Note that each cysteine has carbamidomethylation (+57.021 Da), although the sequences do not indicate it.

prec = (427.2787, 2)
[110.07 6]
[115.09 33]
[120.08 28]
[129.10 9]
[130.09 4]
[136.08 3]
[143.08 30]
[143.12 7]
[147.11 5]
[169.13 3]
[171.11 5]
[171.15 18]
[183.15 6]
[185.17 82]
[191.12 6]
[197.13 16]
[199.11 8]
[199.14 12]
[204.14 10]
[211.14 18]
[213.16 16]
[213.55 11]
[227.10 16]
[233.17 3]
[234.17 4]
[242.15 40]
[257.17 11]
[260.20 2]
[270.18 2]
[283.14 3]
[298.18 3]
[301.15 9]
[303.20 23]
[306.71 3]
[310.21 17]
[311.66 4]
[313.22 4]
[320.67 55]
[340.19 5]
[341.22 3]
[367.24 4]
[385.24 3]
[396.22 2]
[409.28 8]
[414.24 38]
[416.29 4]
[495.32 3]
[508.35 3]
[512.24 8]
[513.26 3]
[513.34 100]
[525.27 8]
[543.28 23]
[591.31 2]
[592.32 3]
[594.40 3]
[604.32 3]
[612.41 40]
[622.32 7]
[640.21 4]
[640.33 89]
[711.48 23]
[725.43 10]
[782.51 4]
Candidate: AAVVPLVGK
Chance of being right: 0.99
Modifications: none | Bond coverage: 8 of 8 | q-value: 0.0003 | Measured neutral mass: 852.543 Da | Residues whose order the peaks leave open: none
Fragment ions: y1 at 147.11 | y2 at 204.14 | y3 at 303.20 | y4 at 416.29 | y5 at 513.34 | y5^2+ at 257.17 | y6 at 612.41 | y6^2+ at 306.71 | y7 at 711.48 | y8 at 782.51 | b2 at 143.08 | b3 at 242.15 | b4 at 341.22 | y1-H2O at 129.10 | y1-NH3 at 130.09 | a2 at 115.09 | a4 at 313.22 | AVV internal at 270.18 | VPL internal at 310.21 | AVVP internal at 367.24 | VVPL internal at 409.28

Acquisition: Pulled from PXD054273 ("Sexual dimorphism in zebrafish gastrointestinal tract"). Source organism: Danio rerio. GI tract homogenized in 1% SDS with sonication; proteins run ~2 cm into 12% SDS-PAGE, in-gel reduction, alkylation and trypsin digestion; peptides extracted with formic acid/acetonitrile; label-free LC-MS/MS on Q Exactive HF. The sample: material: gastrointestinal tract. The proteins were cleaved with trypsin. Which instrument and fragmentation? Q Exactive HF and HCD.